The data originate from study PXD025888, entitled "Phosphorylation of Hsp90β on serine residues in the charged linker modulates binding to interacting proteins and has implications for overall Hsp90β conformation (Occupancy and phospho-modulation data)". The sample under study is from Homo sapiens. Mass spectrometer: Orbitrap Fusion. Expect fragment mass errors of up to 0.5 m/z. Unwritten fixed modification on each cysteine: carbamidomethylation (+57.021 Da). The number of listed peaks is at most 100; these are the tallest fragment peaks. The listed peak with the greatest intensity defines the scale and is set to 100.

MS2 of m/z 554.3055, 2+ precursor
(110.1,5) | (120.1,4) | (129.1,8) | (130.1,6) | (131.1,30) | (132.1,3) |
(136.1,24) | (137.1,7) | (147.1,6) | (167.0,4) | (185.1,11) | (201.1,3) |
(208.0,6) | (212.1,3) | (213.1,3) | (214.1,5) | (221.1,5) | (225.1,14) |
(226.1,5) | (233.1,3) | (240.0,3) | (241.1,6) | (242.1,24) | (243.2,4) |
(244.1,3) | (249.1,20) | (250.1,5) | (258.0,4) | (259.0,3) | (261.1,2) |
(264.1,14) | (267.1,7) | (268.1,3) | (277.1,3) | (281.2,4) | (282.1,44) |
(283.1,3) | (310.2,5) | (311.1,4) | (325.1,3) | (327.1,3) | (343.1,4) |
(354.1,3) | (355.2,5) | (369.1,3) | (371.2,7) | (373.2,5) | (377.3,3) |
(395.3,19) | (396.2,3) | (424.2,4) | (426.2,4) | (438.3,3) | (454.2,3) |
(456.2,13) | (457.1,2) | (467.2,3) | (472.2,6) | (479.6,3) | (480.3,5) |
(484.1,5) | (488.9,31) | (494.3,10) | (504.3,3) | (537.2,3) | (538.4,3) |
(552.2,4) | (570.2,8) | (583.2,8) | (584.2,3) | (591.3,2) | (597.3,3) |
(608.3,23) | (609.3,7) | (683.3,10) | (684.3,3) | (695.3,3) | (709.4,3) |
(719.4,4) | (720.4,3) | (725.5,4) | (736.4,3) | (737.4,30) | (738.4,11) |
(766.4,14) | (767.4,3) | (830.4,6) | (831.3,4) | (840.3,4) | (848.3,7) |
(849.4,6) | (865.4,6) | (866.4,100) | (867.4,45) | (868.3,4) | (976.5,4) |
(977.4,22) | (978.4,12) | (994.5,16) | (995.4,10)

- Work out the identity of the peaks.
  y1 = 185.1; a2 = 214.1; b2-NH3 = 225.1; b2 = 242.1; y2-H2O = 264.1; y2 = 282.1; a3 = 343.1; b3-NH3 = 354.1; b3 = 371.2; y3 = 395.3; y3 iso1 = 396.2; y8-H2O^2 = 488.9; y4 = 494.3; y5-NH3 = 591.3; y5 = 608.3; y5 iso1 = 609.3; b6-H2O = 695.3; y6-H2O = 719.4; y6 = 737.4; y6 iso1 = 738.4; y7 = 866.4; y7 iso1 = 867.4; y8-H2O = 976.5; y8-NH3 = 977.4; y8-NH3 iso1 = 978.4; y8 = 994.5; y8 iso1 = 995.4

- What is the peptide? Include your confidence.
  IQEENVIPR(+10), probability 99%

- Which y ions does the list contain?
  y1, y2, y3, y4, y5, y6, y7 and y8.

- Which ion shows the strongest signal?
  The peak at m/z 866.4 is assigned to y7, which represents the last 7 residues (EENVIPR), charge 1+.

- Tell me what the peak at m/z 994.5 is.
  Identity of m/z 994.5: y8 - the last 8 residues (QEENVIPR), charge 1+.

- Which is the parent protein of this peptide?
  Leucine-rich PPR motif-containing protein, mitochondrial (LRPPRC, P42704), residues 981 to 989.